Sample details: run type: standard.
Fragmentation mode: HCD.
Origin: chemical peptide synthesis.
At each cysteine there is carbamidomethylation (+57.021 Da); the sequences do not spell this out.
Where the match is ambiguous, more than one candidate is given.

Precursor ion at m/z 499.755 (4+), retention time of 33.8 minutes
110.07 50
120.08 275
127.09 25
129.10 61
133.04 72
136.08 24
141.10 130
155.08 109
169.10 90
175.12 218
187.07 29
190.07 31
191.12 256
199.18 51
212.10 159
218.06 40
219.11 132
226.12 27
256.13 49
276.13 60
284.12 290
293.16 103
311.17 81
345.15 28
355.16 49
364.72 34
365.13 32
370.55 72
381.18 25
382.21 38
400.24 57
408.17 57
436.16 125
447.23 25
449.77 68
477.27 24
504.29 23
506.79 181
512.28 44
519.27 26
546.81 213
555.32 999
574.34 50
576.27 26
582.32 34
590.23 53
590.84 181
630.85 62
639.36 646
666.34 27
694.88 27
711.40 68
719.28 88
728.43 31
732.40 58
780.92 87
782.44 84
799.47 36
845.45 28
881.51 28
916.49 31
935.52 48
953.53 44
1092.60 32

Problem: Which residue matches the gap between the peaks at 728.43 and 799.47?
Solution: The gap is 71.04, which matches alanine (A), residue mass 71.04.

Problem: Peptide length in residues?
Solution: 18 residues.

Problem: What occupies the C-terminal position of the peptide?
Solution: R, arginine.

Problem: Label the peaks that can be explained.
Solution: 555.32 = y9(2+), 639.36 = y11(2+), 284.12 = internal PGE, 120.08 = imm. F, 191.12 = a2, 175.12 = y1, 546.81 = y9-NH3(2+), 590.84 = y10(2+), 506.79 = y8(2+), 212.10 = internal PN, 219.11 = b2, 141.10 = internal PA-CO, 436.16 = b4, 155.08 = internal PG, 169.10 = internal PA, 719.28 = b7, 780.92 = y14(2+), 782.44 = y6-NH3, 311.17 = internal PNV, 133.04 = imm. C(cam), 370.55 = y9(3+), 711.40 = y5-NH3, 449.77 = y7(2+), 630.85 = y11-NH3(2+), 276.13 = b3, 732.40 = y13(2+), 408.17 = a4, 400.24 = y6(2+), 590.23 = b6, 574.34 = y4-NH3, 110.07 = imm. H, 355.16 = internal GEPA, 218.06 = internal GC, 382.21 = internal APNV, 799.47 = y6, 582.32 = y10-NH3(2+), 364.72 = y5(2+), 365.13 = internal FGC, 1092.60 = y9-NH3, 728.43 = y5, 190.07 = internal GC-CO, 187.07 = internal GE, 881.51 = y7-NH3, 694.88 = y12-H2O(2+), 666.34 = internal PNVAHF, 519.27 = internal PNVAH, 127.09 = internal PG-CO, 381.18 = internal PGEP

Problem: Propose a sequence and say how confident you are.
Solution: AFGCPGEPAPNVAHFIRR
Match confidence: 99%

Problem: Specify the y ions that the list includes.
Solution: y1, y5, y6, y7, y8, y9, y10, y11, y13 and y14.